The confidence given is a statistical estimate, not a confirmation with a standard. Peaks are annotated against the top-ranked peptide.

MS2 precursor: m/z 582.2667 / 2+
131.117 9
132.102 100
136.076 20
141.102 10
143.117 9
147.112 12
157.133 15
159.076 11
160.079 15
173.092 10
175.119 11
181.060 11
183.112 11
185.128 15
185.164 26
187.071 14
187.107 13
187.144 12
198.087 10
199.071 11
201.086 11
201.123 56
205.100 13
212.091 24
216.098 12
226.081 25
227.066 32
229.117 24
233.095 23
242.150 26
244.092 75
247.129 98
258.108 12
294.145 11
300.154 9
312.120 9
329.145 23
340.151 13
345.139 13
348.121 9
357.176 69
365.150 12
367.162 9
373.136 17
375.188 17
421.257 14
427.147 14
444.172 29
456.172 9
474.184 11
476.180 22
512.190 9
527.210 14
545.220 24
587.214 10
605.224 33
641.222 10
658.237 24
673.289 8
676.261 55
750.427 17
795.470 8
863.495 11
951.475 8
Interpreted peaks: 132.102 y1, 205.100 a2, 229.117 y2-H2O, 233.095 b2, 247.129 y2, 329.145 int(QEA), 345.139 int(TDQ), 348.121 b3, 357.176 y3-H2O, 373.136 int(DQE), 375.188 y3, 444.172 int(DQEA), 474.184 int(TDQE), 476.180 b4, 587.214 b5-H2O, 605.224 b5, 676.261 b6
Peptide matches:
* MTDQEAIQDL (0.99)
Elemental formula: C47H78N12O20S | Bonds covered: 8 of 9 | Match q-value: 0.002 | Organism: Mus musculus | Measured neutral mass: 1162.519 Da | Stretches of unproven order: M1-T2

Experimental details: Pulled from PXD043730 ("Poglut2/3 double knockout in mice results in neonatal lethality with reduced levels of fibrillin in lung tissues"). Organism of origin: Mus musculus. The proteins underwent trypsin digestion. For these measurements the instrument was Q Exactive and fragmentation was done by HCD.